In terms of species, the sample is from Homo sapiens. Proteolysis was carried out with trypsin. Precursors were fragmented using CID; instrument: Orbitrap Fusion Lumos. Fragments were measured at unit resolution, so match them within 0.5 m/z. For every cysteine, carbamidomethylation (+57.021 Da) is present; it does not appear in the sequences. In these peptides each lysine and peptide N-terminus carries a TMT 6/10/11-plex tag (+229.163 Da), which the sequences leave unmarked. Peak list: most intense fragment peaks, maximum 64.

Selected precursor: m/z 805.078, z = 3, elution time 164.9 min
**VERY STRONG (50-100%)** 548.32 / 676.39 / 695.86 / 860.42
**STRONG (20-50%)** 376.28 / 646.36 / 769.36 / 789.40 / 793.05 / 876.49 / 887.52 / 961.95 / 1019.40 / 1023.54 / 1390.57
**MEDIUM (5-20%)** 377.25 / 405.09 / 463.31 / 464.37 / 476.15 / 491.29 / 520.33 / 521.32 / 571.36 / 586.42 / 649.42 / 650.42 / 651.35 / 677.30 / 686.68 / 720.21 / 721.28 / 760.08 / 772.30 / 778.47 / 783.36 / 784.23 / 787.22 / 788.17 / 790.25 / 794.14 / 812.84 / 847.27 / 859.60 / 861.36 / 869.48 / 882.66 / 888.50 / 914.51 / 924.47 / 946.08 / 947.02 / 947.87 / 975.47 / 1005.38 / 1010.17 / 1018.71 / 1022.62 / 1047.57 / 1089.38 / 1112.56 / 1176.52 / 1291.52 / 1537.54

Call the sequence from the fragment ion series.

Since the precursor at m/z 805.078 has charge 3+, its neutral mass is 2412.212 Da.

In the y series, reading runs from the C-terminus and begins at water plus a proton (19.018):
y1 376.28: +357.26 = K(+229.16)
y2 491.29: +115.01 = D
y3 548.32: +57.03 = G
y4 676.39: +128.07 = Q
y5 789.40: +113.01 = L/I
y6 876.49: +87.09 = S
y7 1023.54: +147.05 = F
Subtracting the last y ion from MH+: 1389.68 = residues not identified by this step

b ions, from the N-terminus, starting at a proton (1.007):
b? 571.36: +570.35 = residues not identified by this step
b? 887.52: +316.16 = a gap, perhaps C(+57.02) + R
b? 1047.57: +160.05 = C(+57.02)
b? 1176.52: +128.95 = E
b? 1291.52: +115.00 = D
b? 1390.57: +99.05 = V

The steps fix (570.35 Da)(316.16 Da)CEDVFSLQGDK, where a mass stands for residues that they leave open. I and L are not distinguished.

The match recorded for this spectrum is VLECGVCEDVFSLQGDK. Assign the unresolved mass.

570.35: [TMT6plex]-VLE, 570.358 by calculation
316.16: C[Carbamidomethyl]GV, 316.121 by calculation
The peptide's calculated mass is 2412.207 Da.

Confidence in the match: 0.99
Matched peaks: 548.32 is y3; 860.42 is b13-H2O(2+); 695.86 is b10(2+); 676.39 is y4; 769.36 is b11(2+); 376.28 is y1; 961.95 is b15(2+); 887.52 is b6; 1023.54 is y7; 876.49 is y6; 646.36 is b9(2+); 1019.40 is b16(2+); 1390.57 is b10; 789.40 is y5; 1291.52 is b9; 491.29 is y2; 571.36 is b3; 1047.57 is b7; 924.47 is b14-H2O(2+); 869.48 is b6-H2O or b13(2+); 677.30 is y4 13C; 790.25 is y5 13C; 812.84 is b12(2+); 1176.52 is b8; 377.25 is y1 13C; 888.50 is b6 13C